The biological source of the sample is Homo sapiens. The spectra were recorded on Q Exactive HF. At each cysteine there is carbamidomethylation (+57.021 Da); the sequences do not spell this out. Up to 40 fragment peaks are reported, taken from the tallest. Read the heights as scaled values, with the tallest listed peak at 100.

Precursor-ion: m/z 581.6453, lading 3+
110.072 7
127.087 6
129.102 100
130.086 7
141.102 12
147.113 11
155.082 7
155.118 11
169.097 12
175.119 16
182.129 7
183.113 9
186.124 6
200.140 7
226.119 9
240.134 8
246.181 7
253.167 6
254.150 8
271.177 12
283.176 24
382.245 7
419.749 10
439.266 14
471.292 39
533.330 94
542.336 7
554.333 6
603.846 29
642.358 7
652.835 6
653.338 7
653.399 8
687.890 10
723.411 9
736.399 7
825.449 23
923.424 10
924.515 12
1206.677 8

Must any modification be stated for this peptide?
Yes, it carries phosphorylation on T13.

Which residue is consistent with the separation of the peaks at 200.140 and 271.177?
Between the peaks lies a gap of 71.037, matching alanine (A), for which the residue mass is 71.037.

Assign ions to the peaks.
147.113 y1 +K
246.181 y2 +V
471.292 y4 +PQ
923.424 y8
652.835 y12++
200.140 b2 +KA
271.177 b3 +A
439.266 b5 +PA
129.102 y1-H2O
130.086 y1-NH3
554.333 y5-H3PO4
653.399 y6-H3PO4
825.449 y8-H3PO4
924.515 y9-H3PO4
1206.677 y12-H3PO4
603.846 y12-H3PO4++
687.890 y14-H3PO4++
723.411 y15-H3PO4++
182.129 b2-H2O
183.113 b2-NH3
253.167 b3-H2O
254.150 b3-NH3
127.087 b3-H2O++
141.102 internal AP-CO
155.082 internal PG
169.097 internal AP
186.124 internal GK
226.119 internal PQ
240.134 internal AAP
283.176 internal PGK
382.245 internal PGKV
653.338 y12++ iso1

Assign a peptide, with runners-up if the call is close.
KAAPAPGKVGDVT[Phospho]PQVK (99%)

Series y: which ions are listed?
y1, y2, y4, y8 and y12.